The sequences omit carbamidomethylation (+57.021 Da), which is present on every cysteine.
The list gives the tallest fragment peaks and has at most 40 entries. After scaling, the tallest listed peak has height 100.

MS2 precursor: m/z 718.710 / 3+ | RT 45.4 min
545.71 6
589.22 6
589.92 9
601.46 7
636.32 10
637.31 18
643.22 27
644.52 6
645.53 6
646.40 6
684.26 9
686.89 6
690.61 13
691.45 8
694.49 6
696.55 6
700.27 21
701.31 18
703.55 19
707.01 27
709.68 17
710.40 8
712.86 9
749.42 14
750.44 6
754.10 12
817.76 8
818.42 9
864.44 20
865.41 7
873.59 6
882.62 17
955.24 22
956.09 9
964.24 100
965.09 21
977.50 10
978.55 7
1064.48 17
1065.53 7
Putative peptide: NIYEKAFSHSLDLNSIFR, probable, 90%
Modified residues: none
Formula: C98H148N26O29
Matched intensity: 56%
Cleavages seen: 10 of 17
Neutral mass: 2153.108 Da
Peptide ends: one end was not made by the enzyme
Order not fixed by the main ion series: N1-I2, A6-S8, N14-R18
Matched peaks:
964.24  y16²⁺
643.22  y16³⁺
864.44  y7
703.55  b12²⁺
882.62  y15²⁺
1064.48  y9
749.42  y6
754.10  y13²⁺
636.32  y5
977.50  y8
818.42  y14²⁺
712.86  precursor-H2O³⁺
865.41  y7+i
1065.53  y9+i
978.55  y8+i
601.46  y10²⁺
589.22  b10²⁺
873.59  y15-H2O²⁺
694.49  b12-H2O²⁺
750.44  y6+i

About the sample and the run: The instrument was Orbitrap Fusion ETD, and the fragmentation method was CID. Expect fragment mass errors of up to 0.5 m/z. Material: synthetic peptides.